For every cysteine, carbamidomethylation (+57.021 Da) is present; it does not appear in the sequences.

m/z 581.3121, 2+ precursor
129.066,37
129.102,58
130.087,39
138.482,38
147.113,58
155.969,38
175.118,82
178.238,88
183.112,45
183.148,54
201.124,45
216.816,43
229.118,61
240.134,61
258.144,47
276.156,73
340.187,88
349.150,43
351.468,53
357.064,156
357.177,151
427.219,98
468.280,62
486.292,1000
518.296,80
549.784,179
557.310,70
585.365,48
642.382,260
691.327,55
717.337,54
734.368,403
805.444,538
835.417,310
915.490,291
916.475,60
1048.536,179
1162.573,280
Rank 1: LDQYGVPIEK, very strong, 99%
Mods: none | Molecular formula: C53H84N12O17 | Calculated mass: 1160.6077 Da | Precursor error: +1.6 ppm | Intensity explained: 58% | Order taken from the database: P7-I8
Marked peaks: 147.113 (y1) | 276.156 (y2) | 486.292 (y4) | 585.365 (y5) | 642.382 (y6) | 805.444 (y7) | 1048.536 (y9) | 229.118 (b2) | 357.177 (b3) | 129.102 (y1-H2O) | 130.087 (y1-NH3) | 258.144 (y2-H2O) | 468.280 (y4-H2O) | 915.490 (y8-H2O) | 916.475 (y8-NH3) | 201.124 (a2) | 340.187 (internal-PIE) | 349.150 (internal-QYG)

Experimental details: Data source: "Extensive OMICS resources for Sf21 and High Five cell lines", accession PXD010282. Organisms in this study: Spodoptera frugiperda and Trichoplusia ni. The sample: strain: High Five; material: cells; extract: tryptic peptides, high pH reversed-phase prefractionated; method: MaxQuant Andromeda peak list, HCD FTMS. Digestion enzyme: trypsin. Fragments with a clear isotope pattern were recalculated as singly charged ions.